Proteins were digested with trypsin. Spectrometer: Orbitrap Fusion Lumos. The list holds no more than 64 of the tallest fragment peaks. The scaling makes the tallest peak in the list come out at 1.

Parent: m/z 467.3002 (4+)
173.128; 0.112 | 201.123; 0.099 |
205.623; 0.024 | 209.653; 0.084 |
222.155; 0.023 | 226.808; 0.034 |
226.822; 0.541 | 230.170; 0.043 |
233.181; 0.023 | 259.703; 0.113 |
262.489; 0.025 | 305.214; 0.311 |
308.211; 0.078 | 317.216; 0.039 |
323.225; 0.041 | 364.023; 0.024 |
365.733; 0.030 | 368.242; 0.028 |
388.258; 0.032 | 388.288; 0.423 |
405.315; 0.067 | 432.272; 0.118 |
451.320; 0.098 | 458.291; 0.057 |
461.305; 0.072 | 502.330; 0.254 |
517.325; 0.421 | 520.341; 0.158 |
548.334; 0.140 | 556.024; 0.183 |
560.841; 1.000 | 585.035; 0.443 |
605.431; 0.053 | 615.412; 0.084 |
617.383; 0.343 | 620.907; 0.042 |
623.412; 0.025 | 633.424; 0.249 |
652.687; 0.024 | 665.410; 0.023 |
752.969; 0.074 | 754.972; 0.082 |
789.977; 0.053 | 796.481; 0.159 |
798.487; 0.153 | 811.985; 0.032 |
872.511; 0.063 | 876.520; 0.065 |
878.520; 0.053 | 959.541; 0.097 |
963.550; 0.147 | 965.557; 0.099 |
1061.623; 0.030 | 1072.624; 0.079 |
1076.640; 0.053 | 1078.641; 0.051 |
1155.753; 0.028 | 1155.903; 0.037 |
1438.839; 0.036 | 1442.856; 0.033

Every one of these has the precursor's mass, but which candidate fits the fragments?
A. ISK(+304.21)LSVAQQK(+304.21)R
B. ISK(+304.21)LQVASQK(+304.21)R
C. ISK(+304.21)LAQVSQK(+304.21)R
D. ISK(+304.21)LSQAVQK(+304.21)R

A, i.e. ISK(+304.21)LSVAQQK(+304.21)R. Matched b and y ions by option: 11 for A, 8 for B, 8 for C and 9 for D.

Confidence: very strong, 99%
Peak identities:
368.242	y3^2+
432.272	y4^2+
517.325	y6^2+
560.841	y7^2+
617.383	y8^2+
556.024	y9^3+
585.035	y10^3+
201.123	b2
633.424	b3
317.216	b3^2+
502.330	b7^2+
615.412	b3-18
308.211	b3-18^2+
458.291	b6-17^2+
173.128	a2
605.431	a3
520.341	int. SK(+304.21)
305.214	tag ion